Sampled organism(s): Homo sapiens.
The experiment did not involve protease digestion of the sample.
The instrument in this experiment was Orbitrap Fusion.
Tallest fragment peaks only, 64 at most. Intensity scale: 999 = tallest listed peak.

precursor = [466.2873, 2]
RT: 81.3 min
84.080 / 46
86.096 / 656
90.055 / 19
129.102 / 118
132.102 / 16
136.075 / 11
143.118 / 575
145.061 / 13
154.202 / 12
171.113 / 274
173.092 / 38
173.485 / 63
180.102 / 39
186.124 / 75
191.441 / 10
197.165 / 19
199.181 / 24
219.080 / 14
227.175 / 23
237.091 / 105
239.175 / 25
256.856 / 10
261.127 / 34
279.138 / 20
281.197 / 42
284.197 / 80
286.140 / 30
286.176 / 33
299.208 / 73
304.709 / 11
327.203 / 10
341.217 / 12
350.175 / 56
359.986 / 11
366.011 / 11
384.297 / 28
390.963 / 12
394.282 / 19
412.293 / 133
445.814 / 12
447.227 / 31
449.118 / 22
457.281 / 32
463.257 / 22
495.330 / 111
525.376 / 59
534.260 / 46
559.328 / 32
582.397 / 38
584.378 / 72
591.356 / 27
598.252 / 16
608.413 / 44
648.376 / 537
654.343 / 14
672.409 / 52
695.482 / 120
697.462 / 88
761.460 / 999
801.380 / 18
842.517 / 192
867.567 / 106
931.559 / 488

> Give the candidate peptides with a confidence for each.
GLLGKILM[+15.9949]A
ID confidence: near certain, 99%

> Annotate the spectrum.
84.080 [immonium K-17]; 86.096 [immonium L/I]; 90.055 [y1]; 143.118 [a2]; 171.113 [b2]; 173.092 [y2-64]; 186.124 [GK internal]; 199.181 [LL-28 internal]; 219.080 [y2-18]; 227.175 [LL internal]; 237.091 [y2]; 261.127 [LM[+15.9949] internal]; 284.197 [b3]; 286.176 [y3-64]; 299.208 [LGK internal]; 341.217 [b4]; 350.175 [y3]; 412.293 [LLGK internal]; 457.281 [precursor-18(2+)]; 463.257 [y4]; 582.397 [b6]; 584.378 [y6-64]; 591.356 [y5]; 648.376 [y6]; 695.482 [b7]; 697.462 [y7-64]; 761.460 [y7]; 842.517 [b8]; 931.559 [precursor]
Another precursor seems to contribute: GLDISPAM[+15.9949]L (2+), giving 132.102 [y1]; 279.138 [y2]; 286.140 [b3]; 447.227 [y4]; 534.260 [y5]; 654.343 [b7]; 801.380 [b8]